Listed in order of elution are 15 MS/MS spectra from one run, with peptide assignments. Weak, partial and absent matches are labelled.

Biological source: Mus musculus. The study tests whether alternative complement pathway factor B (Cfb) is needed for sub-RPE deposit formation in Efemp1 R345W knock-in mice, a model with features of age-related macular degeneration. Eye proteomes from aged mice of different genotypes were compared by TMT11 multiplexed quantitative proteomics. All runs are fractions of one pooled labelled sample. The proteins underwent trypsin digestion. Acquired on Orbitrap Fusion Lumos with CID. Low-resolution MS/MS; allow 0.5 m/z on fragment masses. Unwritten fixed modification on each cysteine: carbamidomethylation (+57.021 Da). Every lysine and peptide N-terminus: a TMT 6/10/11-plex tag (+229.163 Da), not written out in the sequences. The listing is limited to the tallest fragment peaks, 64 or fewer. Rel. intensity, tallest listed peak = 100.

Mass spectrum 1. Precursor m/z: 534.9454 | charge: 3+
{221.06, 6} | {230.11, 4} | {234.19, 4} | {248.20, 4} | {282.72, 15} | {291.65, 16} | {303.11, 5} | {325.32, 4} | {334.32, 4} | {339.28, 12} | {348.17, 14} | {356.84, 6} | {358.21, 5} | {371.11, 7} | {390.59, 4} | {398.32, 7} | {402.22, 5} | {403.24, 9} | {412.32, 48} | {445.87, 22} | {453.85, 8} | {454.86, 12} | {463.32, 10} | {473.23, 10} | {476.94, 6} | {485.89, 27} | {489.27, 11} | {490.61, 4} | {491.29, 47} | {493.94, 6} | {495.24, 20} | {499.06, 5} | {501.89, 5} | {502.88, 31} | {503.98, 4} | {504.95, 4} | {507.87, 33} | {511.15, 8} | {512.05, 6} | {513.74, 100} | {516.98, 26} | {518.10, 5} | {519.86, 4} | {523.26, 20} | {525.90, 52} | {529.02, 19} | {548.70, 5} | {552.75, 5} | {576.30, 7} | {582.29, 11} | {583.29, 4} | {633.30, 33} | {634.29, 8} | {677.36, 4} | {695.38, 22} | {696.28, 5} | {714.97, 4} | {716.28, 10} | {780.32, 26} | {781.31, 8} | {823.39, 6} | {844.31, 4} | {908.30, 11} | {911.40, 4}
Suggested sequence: QHSLQM[+15.9949]GSSVQR
Estimated confidence: 99%
Error: -0.2 ppm; Matched intensity: 41%; Bonds covered: 11 of 11; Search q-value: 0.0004; Taxon: Mus musculus; Order not fixed by the main ion series: none
Fragment matches:
| m/z | ion |
|---|---|
| 303.11 | y2 |
| 402.22 | y3 |
| 489.27 | y4 |
| 576.30 | y5 |
| 633.30 | y6 |
| 780.32 | y7 |
| 908.30 | y8 |
| 454.86 | y8^2 |
| 358.21 | b1 |
| 495.24 | b2 |
| 582.29 | b3 |
| 291.65 | b3^2 |
| 695.38 | b4 |
| 348.17 | b4^2 |
| 823.39 | b5 |
| 412.32 | b5^2 |
| 485.89 | b6^2 |
| 714.97 | b11^2 |
| 445.87 | y8-H2O^2 |
| 677.36 | b4-H2O |
| 529.02 | parent-H2O^3 |
| 583.29 | b3 13C |
| 634.29 | y6 13C |
| 696.28 | b4 13C |
| 781.31 | y7 13C |

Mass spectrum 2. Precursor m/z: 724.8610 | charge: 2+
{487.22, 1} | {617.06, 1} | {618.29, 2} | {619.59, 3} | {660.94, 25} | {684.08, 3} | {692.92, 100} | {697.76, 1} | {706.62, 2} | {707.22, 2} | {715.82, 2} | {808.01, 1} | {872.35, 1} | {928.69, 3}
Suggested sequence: QEYM[+15.9949]EM[+15.9949]K
Estimated confidence: 60%
Fragment matches: none

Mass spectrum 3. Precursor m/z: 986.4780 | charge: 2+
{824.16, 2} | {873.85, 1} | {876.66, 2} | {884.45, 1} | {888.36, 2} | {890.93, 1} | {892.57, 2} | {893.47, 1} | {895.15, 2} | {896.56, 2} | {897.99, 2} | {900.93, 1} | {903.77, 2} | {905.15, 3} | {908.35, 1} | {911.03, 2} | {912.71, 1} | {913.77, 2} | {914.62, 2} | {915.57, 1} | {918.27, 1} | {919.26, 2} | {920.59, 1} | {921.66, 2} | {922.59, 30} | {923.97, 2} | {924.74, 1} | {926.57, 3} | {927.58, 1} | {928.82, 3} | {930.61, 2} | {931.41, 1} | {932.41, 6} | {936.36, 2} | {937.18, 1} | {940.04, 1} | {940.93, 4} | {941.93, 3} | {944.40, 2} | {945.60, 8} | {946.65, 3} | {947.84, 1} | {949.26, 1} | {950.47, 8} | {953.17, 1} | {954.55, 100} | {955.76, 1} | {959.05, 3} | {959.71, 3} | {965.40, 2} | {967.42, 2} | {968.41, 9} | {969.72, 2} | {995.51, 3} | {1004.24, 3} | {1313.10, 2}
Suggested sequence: ASSGGGGGGLM[+15.9949]EEM[+15.9949]NK
Estimated confidence: 60%
Fragment matches:
| m/z | ion |
|---|---|
| 930.61 | b10 |

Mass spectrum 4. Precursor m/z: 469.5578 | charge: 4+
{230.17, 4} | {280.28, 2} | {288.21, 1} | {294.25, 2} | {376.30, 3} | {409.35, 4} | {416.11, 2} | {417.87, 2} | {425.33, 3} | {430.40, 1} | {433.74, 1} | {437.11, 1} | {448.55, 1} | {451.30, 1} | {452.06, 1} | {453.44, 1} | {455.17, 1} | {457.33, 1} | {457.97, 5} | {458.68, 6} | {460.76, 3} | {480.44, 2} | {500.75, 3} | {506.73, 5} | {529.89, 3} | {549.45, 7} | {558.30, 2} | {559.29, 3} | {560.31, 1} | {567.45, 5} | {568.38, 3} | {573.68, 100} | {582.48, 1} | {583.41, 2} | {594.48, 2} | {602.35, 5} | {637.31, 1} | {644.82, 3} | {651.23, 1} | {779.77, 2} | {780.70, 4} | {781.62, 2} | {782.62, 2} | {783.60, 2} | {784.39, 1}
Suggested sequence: KTEVKPEK
Estimated confidence: 99%
Error: +0.5 ppm; Matched intensity: 9%; Bonds covered: 4 of 7; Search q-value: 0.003; Taxon: Mus musculus; Order not fixed by the main ion series: T2-E3, V4-K5, P6-E7
Fragment matches:
| m/z | ion |
|---|---|
| 376.30 | y1 |
| 602.35 | y3 |
| 529.89 | y5^2 |
| 644.82 | y7^2 |
| 409.35 | b3^2 |

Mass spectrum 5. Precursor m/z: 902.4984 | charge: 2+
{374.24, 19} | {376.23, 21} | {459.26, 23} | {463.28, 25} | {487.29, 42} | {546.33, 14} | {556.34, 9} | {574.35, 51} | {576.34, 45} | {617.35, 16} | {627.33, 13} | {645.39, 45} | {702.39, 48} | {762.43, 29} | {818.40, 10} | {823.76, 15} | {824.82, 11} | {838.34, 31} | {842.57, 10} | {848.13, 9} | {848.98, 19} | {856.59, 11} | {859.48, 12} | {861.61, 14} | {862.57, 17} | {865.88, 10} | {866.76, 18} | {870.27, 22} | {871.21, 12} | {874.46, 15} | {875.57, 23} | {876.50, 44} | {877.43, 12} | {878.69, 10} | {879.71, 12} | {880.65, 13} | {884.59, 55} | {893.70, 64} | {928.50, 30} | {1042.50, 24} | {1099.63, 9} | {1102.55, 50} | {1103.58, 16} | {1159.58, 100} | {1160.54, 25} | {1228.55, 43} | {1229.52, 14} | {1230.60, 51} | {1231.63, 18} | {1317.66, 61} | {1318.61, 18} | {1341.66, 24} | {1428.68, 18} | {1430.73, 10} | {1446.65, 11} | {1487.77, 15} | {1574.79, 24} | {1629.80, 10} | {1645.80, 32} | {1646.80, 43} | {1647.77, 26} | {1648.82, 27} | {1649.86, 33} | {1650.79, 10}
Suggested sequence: SGLSAGPENGELSK
Estimated confidence: 99%
Error: +2.4 ppm; Matched intensity: 66%; Bonds covered: 12 of 13; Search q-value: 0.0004; Taxon: Mus musculus; Order not fixed by the main ion series: P7-E8
Fragment matches:
| m/z | ion |
|---|---|
| 376.23 | y1 |
| 463.28 | y2 |
| 576.34 | y3 |
| 762.43 | y5 |
| 876.50 | y6 |
| 1102.55 | y8 |
| 1159.58 | y9 |
| 1230.60 | y10 |
| 1317.66 | y11 |
| 1430.73 | y12 |
| 1487.77 | y13 |
| 374.24 | b2 |
| 487.29 | b3 |
| 574.35 | b4 |
| 645.39 | b5 |
| 702.39 | b6 |
| 928.50 | b8 |
| 1042.50 | b9 |
| 1099.63 | b10 |
| 1228.55 | b11 |
| 1341.66 | b12 |
| 1428.68 | b13 |
| 859.48 | y6-NH3 |
| 556.34 | b4-H2O |
| 627.33 | b5-H2O |
| 459.26 | a3 |
| 546.33 | a4 |
| 617.35 | a5 |
| 893.70 | parent-H2O^2 |
| 877.43 | y6 13C |
| 1103.58 | y8 13C |
| 1160.54 | y9 13C |
| 1229.52 | b11 13C |
| 1231.63 | y10 13C |
| 1318.61 | y11 13C |

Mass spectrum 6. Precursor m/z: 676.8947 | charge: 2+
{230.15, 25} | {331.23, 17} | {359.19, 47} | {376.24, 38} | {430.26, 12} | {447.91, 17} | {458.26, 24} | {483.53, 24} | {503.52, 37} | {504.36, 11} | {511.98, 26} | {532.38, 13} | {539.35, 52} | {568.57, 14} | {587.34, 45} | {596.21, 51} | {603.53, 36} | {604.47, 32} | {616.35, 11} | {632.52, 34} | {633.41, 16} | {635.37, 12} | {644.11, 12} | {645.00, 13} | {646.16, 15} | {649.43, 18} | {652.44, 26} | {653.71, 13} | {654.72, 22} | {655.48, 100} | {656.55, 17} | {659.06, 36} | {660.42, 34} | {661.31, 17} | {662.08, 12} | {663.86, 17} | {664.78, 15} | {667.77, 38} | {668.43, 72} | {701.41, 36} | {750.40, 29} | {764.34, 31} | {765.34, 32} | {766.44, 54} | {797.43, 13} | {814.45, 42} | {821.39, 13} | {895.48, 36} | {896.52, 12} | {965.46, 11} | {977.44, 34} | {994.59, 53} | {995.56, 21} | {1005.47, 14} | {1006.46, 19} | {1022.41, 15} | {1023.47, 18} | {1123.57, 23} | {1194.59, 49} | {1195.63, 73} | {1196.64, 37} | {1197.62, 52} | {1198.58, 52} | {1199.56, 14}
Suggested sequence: EVENLYK
Estimated confidence: 99%
Error: -0.3 ppm; Matched intensity: 33%; Bonds covered: 6 of 6; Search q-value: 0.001; Taxon: Mus musculus; Order not fixed by the main ion series: none
Fragment matches:
| m/z | ion |
|---|---|
| 376.24 | y1 |
| 539.35 | y2 |
| 652.44 | y3 |
| 766.44 | y4 |
| 895.48 | y5 |
| 994.59 | y6 |
| 359.19 | b1 |
| 458.26 | b2 |
| 587.34 | b3 |
| 701.41 | b4 |
| 814.45 | b5 |
| 977.44 | b6 |
| 635.37 | y3-NH3 |
| 797.43 | b5-NH3 |
| 331.23 | a1 |
| 430.26 | a2 |
| 667.77 | parent-H2O^2 |
| 896.52 | y5 13C |
| 995.56 | y6 13C |

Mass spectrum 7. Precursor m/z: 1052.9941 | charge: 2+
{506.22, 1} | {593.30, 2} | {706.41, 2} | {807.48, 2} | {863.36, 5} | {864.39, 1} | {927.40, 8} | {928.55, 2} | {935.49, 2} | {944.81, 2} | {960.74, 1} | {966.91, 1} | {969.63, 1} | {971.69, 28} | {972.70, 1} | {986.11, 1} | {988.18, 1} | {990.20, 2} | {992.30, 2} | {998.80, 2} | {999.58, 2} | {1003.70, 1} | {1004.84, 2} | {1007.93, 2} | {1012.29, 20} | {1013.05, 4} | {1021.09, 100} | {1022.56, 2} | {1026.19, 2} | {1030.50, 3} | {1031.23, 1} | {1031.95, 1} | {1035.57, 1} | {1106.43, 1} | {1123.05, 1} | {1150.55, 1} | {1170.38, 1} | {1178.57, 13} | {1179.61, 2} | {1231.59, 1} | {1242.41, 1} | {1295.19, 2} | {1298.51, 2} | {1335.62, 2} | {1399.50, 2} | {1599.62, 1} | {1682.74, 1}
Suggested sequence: EFSLTQNEPGSSNM[+15.9949]YR
Estimated confidence: 90%
Error: +0.1 ppm; Matched intensity: 14%; Bonds covered: 4 of 15; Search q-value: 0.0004; Taxon: Mus musculus; Order not fixed by the main ion series: E1-L4, N7-E8, P9-R16
Fragment matches:
| m/z | ion |
|---|---|
| 927.40 | y8 |
| 1399.50 | y12 |
| 706.41 | b4 |
| 807.48 | b5 |
| 935.49 | b6 |
| 1178.57 | b8 |
| 928.55 | y8 13C |
| 1179.61 | b8 13C |

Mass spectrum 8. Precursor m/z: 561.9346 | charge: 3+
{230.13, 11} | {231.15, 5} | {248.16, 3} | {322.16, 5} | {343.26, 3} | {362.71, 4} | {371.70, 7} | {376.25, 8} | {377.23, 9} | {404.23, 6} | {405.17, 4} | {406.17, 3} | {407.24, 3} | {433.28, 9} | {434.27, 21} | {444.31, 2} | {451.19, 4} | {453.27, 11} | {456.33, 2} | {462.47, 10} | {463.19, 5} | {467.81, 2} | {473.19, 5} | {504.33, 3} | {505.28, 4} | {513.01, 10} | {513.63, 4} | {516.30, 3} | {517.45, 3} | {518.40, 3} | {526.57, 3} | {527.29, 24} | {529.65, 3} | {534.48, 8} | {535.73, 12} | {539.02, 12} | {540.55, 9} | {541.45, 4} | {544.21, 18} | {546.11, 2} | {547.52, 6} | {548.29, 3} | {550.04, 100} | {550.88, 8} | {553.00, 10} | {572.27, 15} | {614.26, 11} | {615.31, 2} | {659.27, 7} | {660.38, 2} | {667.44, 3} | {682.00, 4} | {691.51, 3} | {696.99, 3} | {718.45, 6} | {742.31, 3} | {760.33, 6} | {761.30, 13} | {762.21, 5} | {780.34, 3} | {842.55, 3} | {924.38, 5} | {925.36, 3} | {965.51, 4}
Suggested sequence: DAGVSTYM[+15.9949]YEFR
Estimated confidence: 99%
Error: +0.4 ppm; Matched intensity: 30%; Bonds covered: 8 of 11; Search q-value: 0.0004; Order not fixed by the main ion series: D1-G3, F11-R12
Fragment matches:
| m/z | ion |
|---|---|
| 322.16 | y2 |
| 451.19 | y3 |
| 614.26 | y4 |
| 761.30 | y5 |
| 924.38 | y6 |
| 513.01 | y7^2 |
| 473.19 | b3 |
| 572.27 | b4 |
| 659.27 | b5 |
| 760.33 | b6 |
| 535.73 | b8^2 |
| 742.31 | b6-H2O |
| 453.27 | b7-H2O^2 |
| 544.21 | a4 |
| 462.47 | b7^2 or y6^2 |
| 615.31 | y4 13C |
| 660.38 | b5 13C |
| 762.21 | y5 13C |
| 925.36 | y6 13C |

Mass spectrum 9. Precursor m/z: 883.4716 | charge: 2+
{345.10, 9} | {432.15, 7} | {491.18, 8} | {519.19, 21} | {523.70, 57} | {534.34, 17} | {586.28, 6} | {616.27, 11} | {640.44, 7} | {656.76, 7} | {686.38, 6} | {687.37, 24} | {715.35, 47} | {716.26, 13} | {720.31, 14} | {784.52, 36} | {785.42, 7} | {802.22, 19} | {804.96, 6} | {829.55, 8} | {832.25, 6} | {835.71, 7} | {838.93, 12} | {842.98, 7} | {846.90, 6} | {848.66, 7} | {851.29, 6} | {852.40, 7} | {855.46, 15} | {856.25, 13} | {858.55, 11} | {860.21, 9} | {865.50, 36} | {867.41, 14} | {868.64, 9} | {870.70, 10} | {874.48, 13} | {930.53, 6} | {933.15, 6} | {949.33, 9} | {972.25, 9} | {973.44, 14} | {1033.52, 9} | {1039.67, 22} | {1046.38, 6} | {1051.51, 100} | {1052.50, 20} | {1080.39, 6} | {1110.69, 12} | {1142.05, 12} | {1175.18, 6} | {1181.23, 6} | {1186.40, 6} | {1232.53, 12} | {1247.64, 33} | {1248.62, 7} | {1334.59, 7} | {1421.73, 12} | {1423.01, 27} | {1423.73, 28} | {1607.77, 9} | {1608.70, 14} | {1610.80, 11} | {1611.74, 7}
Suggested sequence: DSSPVPSFGEGTK
Estimated confidence: 99%
Error: -0.8 ppm; Matched intensity: 43%; Bonds covered: 8 of 12; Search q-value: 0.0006; Taxon: Mus musculus; Order not fixed by the main ion series: P6-S7, G9-E10, G11-K13
Fragment matches:
| m/z | ion |
|---|---|
| 534.34 | y3 |
| 720.31 | y5 |
| 867.41 | y6 |
| 1051.51 | y8 |
| 1247.64 | y10 |
| 1334.59 | y11 |
| 1421.73 | y12 |
| 345.10 | b1 |
| 432.15 | b2 |
| 519.19 | b3 |
| 616.27 | b4 |
| 715.35 | b5 |
| 1046.38 | b8 |
| 1232.53 | b10 |
| 1033.52 | y8-H2O |
| 491.18 | a3 |
| 687.37 | a5 |
| 874.48 | parent-H2O^2 |
| 716.26 | b5 13C |
| 1052.50 | y8 13C |
| 1248.62 | y10 13C |

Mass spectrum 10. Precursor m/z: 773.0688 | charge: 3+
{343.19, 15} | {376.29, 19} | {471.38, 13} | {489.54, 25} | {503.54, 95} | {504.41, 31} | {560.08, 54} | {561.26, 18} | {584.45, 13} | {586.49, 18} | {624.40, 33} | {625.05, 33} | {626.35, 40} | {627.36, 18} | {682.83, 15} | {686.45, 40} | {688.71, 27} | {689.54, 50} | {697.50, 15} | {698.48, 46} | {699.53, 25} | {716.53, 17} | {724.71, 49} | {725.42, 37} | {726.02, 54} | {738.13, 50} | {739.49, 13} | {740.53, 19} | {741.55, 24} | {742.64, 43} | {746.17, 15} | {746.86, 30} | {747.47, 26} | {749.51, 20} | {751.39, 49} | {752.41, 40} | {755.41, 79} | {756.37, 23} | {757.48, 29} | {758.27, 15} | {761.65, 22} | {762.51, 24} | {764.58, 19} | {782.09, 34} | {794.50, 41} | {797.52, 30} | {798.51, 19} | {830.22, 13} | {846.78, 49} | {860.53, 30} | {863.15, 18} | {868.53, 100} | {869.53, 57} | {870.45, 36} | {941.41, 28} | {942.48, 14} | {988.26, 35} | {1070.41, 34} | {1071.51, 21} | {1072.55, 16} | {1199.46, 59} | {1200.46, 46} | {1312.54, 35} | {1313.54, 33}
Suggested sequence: VAAINVAHLEEADEGPEPAR
Estimated confidence: 99%
Error: -2.9 ppm; Matched intensity: 56%; Bonds covered: 12 of 19; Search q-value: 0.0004; Taxon: Mus musculus; Order not fixed by the main ion series: V1-I4, G15-E17, P18-R20
Fragment matches:
| m/z | ion |
|---|---|
| 343.19 | y3 |
| 626.35 | y6 |
| 755.41 | y7 |
| 941.41 | y9 |
| 1070.41 | y10 |
| 1199.46 | y11 |
| 1312.54 | y12 |
| 725.42 | y13^2 |
| 584.45 | b4 |
| 698.48 | b5 |
| 797.52 | b6 |
| 868.53 | b7 |
| 503.54 | b8^2 |
| 560.08 | b9^2 |
| 624.40 | b10^2 |
| 688.71 | b11^2 |
| 724.71 | b12^2 |
| 782.09 | b13^2 |
| 846.78 | b14^2 |
| 988.26 | b17^2 |
| 471.38 | b3 or y9^2 |
| 627.36 | y6 13C |
| 699.53 | b5 13C |
| 756.37 | y7 13C |
| 798.51 | b6 13C |
| 869.53 | b7 13C |
| 942.48 | y9 13C |
| 1071.51 | y10 13C |
| 1200.46 | y11 13C |
| 1313.54 | y12 13C |

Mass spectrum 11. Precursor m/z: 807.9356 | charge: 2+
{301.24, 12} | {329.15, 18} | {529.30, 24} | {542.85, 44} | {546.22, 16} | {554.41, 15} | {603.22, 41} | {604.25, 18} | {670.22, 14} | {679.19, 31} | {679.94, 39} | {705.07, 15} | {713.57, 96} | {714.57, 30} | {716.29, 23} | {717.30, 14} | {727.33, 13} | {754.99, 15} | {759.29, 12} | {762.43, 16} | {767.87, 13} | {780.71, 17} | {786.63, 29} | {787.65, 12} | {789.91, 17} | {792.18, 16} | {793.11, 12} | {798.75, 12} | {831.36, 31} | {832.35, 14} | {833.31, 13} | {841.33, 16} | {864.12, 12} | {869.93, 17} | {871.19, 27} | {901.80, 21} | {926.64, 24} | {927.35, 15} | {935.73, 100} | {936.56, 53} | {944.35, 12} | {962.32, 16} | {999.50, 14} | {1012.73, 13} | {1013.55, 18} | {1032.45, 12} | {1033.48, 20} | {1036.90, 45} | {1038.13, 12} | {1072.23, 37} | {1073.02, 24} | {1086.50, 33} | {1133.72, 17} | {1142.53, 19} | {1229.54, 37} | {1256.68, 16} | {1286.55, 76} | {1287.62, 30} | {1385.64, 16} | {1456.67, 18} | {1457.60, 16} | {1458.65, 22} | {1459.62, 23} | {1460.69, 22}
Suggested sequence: VGPVACLCPGLSR
Estimated confidence: 90%
Error: -1.1 ppm; Matched intensity: 20%; Bonds covered: 5 of 12; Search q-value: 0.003; Taxon: Mus musculus; Order not fixed by the main ion series: P3-V4, C6-C8, P9-R13
Fragment matches:
| m/z | ion |
|---|---|
| 529.30 | y5 |
| 962.32 | y8 |
| 1033.48 | y9 |
| 1229.54 | y11 |
| 1286.55 | y12 |
| 329.15 | b1 |
| 1086.50 | b8 |
| 944.35 | y8-H2O |
| 301.24 | a1 |
| 554.41 | a4 |
| 798.75 | parent-H2O^2 |
| 1287.62 | y12 13C |

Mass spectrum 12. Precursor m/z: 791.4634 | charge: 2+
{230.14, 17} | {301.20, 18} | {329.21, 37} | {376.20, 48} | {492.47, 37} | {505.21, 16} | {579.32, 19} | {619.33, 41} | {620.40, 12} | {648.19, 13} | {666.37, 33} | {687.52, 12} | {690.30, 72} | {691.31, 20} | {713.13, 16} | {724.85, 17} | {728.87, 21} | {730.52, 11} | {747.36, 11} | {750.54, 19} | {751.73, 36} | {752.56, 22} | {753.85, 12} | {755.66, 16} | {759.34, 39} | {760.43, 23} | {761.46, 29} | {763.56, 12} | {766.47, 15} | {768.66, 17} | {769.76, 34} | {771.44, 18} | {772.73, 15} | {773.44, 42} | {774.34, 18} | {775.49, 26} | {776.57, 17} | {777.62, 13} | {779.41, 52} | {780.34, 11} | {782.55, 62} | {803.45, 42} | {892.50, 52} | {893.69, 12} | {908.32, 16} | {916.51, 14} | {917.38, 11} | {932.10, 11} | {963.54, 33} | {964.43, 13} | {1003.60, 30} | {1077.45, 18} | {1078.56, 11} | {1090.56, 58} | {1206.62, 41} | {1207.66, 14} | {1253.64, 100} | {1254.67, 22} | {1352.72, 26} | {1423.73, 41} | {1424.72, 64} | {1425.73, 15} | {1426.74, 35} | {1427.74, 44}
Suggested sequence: VYSSLLANEK
Estimated confidence: 99%
Error: -3.6 ppm; Matched intensity: 55%; Bonds covered: 9 of 9; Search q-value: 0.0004; Taxon: Mus musculus; Order not fixed by the main ion series: none
Fragment matches:
| m/z | ion |
|---|---|
| 376.20 | y1 |
| 505.21 | y2 |
| 619.33 | y3 |
| 690.30 | y4 |
| 803.45 | y5 |
| 916.51 | y6 |
| 1003.60 | y7 |
| 1090.56 | y8 |
| 1253.64 | y9 |
| 329.21 | b1 |
| 492.47 | b2 |
| 579.32 | b3 |
| 666.37 | b4 |
| 779.41 | b5 |
| 892.50 | b6 |
| 963.54 | b7 |
| 1077.45 | b8 |
| 1206.62 | b9 |
| 761.46 | b5-H2O |
| 301.20 | a1 |
| 782.55 | parent-H2O^2 |
| 620.40 | y3 13C |
| 691.31 | y4 13C |
| 780.34 | b5 13C |
| 893.69 | b6 13C |
| 964.43 | b7 13C |
| 1078.56 | b8 13C |
| 1207.66 | b9 13C |
| 1254.67 | y9 13C |

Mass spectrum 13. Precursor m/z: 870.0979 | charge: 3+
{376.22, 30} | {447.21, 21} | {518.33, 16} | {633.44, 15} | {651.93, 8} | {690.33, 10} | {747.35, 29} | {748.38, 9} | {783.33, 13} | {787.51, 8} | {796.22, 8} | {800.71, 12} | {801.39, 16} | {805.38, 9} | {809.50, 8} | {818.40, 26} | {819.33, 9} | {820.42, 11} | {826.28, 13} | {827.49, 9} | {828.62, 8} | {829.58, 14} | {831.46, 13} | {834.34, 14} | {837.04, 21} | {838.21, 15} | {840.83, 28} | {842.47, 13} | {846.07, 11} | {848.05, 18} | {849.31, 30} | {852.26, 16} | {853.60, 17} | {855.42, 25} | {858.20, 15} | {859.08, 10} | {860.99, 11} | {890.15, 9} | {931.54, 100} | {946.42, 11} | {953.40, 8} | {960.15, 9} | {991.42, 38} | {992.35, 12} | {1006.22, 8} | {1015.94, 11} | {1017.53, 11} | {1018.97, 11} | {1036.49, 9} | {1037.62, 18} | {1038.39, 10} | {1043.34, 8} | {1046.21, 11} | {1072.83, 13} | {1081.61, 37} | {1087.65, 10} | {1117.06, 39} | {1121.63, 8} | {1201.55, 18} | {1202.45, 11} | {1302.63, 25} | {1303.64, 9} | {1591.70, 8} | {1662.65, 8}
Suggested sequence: LVMEECPLTCEAQANDAAK
Estimated confidence: 99%
Error: -1.1 ppm; Matched intensity: 54%; Bonds covered: 12 of 18; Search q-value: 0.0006; Taxon: Mus musculus; Order not fixed by the main ion series: L1-E5, P7-L8, C10-E11
Fragment matches:
| m/z | ion |
|---|---|
| 376.22 | y1 |
| 447.21 | y2 |
| 518.33 | y3 |
| 633.44 | y4 |
| 747.35 | y5 |
| 818.40 | y6 |
| 946.42 | y7 |
| 1017.53 | y8 |
| 809.50 | y13^2 |
| 831.46 | b5 |
| 991.42 | b6 |
| 1201.55 | b8 |
| 1302.63 | b9 |
| 651.93 | b9^2 |
| 1591.70 | b11 |
| 796.22 | b11^2 |
| 1662.65 | b12 |
| 931.54 | b14^2 |
| 1046.21 | b16^2 |
| 1081.61 | b17^2 |
| 1117.06 | b18^2 |
| 801.39 | y6-NH3 |
| 787.51 | b11-H2O^2 |
| 748.38 | y5 13C |
| 819.33 | y6 13C |
| 992.35 | b6 13C |
| 1202.45 | b8 13C |
| 1303.64 | b9 13C |

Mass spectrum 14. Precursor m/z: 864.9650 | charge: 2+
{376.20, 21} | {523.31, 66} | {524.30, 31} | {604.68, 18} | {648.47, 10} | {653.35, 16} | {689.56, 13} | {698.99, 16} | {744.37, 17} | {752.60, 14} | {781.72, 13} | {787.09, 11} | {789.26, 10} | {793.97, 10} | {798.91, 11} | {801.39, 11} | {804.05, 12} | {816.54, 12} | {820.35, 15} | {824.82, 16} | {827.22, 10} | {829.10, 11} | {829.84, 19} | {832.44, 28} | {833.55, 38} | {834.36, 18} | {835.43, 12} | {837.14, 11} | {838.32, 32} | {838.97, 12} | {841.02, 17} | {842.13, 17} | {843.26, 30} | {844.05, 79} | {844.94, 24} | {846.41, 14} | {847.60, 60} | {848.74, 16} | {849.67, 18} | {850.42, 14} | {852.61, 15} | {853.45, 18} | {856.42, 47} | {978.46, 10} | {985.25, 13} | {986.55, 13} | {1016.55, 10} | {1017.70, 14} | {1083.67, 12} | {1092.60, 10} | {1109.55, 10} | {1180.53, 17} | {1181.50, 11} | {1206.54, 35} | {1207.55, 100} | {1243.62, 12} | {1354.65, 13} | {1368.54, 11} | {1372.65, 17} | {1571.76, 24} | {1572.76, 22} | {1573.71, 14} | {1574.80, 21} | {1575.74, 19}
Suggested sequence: QEQESFLDFK
Estimated confidence: 90%
Error: +1.1 ppm; Matched intensity: 15%; Bonds covered: 4 of 9; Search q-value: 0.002; Taxon: Mus musculus; Order not fixed by the main ion series: Q1-E4, S5-F6, L7-D8
Fragment matches:
| m/z | ion |
|---|---|
| 376.20 | y1 |
| 523.31 | y2 |
| 744.37 | b4 |
| 978.46 | b6 |
| 1206.54 | b8 |
| 1354.65 | y9-NH3 |
| 524.30 | y2 13C |

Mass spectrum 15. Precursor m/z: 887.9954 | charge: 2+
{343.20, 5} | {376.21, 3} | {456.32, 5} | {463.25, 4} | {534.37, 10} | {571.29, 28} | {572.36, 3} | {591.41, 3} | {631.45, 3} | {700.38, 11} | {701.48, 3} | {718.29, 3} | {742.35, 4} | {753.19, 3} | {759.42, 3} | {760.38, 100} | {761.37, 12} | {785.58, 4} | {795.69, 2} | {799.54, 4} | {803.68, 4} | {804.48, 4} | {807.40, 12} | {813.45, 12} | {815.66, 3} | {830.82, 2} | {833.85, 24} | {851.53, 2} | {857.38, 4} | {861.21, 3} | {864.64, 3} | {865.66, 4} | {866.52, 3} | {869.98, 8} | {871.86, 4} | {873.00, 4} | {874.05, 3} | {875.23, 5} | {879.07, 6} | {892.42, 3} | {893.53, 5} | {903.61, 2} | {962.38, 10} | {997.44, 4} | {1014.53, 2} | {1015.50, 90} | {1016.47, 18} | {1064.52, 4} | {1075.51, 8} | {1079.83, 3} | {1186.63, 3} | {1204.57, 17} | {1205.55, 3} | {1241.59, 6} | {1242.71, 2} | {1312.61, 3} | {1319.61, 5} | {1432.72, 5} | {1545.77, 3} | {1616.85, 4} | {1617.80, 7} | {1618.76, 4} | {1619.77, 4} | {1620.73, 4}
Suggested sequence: LLDELSDPEASK
Estimated confidence: 99%
Error: -0.2 ppm; Matched intensity: 72%; Bonds covered: 9 of 11; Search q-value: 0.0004; Taxon: Mus musculus; Order not fixed by the main ion series: S6-D7, P8-E9
Fragment matches:
| m/z | ion |
|---|---|
| 376.21 | y1 |
| 463.25 | y2 |
| 534.37 | y3 |
| 760.38 | y5 |
| 962.38 | y7 |
| 1075.51 | y8 |
| 1204.57 | y9 |
| 1319.61 | y10 |
| 1432.72 | y11 |
| 343.20 | b1 |
| 456.32 | b2 |
| 571.29 | b3 |
| 700.38 | b4 |
| 813.45 | b5 |
| 1015.50 | b7 |
| 1241.59 | b9 |
| 1312.61 | b10 |
| 742.35 | y5-H2O |
| 857.38 | y6-H2O |
| 1186.63 | y9-H2O |
| 997.44 | b7-H2O |
| 785.58 | a5 |
| 879.07 | parent-H2O^2 |
| 572.36 | b3 13C |
| 701.48 | b4 13C |
| 761.37 | y5 13C |
| 1016.47 | b7 13C |
| 1205.55 | y9 13C |
| 1242.71 | b9 13C |